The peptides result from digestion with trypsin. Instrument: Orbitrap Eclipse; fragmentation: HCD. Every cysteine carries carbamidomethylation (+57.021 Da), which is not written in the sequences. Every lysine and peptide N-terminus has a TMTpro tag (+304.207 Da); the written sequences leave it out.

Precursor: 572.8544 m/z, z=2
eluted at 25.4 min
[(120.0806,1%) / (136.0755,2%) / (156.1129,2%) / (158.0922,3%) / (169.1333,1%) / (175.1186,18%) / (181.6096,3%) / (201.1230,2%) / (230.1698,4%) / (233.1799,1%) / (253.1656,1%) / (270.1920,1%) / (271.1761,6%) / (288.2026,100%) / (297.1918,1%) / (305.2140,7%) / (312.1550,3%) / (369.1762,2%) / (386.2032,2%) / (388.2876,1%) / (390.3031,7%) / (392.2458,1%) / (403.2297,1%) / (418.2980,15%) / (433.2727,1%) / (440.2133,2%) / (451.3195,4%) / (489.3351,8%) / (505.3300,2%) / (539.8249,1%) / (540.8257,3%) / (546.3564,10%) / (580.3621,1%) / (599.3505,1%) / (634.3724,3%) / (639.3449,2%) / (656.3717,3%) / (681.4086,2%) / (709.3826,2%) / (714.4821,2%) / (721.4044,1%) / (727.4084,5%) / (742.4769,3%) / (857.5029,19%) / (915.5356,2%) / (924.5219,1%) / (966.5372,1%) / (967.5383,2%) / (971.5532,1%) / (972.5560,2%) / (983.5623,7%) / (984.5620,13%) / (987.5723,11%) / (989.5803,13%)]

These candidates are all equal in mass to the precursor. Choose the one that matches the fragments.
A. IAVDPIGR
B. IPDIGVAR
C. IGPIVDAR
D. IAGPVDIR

Choose D, IAGPVDIR.

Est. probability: 99%
Marked peaks:
175.12,y1
288.20,y2
403.23,y3
599.35,y5
656.37,y6
727.41,y7
418.30,b1
489.34,b2
546.36,b3
742.48,b5
857.50,b6
158.09,y1-17
270.19,y2-18
271.18,y2-17
386.20,y3-17
639.34,y6-17
390.30,a1
714.48,a5
312.16,PVD internal
369.18,GPVD internal
305.21,cleaved tag